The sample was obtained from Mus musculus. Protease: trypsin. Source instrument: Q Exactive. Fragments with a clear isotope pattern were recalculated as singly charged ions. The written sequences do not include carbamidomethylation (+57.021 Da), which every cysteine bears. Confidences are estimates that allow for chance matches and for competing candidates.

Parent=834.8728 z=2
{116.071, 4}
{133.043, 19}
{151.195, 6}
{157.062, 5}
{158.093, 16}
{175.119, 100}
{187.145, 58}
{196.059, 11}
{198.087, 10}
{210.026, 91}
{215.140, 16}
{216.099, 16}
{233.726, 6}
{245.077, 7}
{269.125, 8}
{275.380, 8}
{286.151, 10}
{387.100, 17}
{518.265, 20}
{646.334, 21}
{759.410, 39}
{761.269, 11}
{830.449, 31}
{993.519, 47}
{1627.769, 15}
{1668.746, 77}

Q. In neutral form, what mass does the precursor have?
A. Computed: 1667.731 Da. Method: (m/z − 1.00728) × 2.

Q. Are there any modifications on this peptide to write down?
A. Modifications to report: none.

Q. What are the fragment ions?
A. y1 = 175.119; y4 = 518.265; y5 = 646.334; y6 = 759.410; y7 = 830.449; y8 = 993.519; b2 = 245.077; y1-NH3 = 158.093; y2-NH3 = 286.151; b3-H2O = 387.100; p = 1668.746; internal QS-H2O = 198.087; internal QS = 216.099; imm C(cam) = 133.043

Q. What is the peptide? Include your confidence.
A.
#1 EDCDRYALQSQQR: 0.99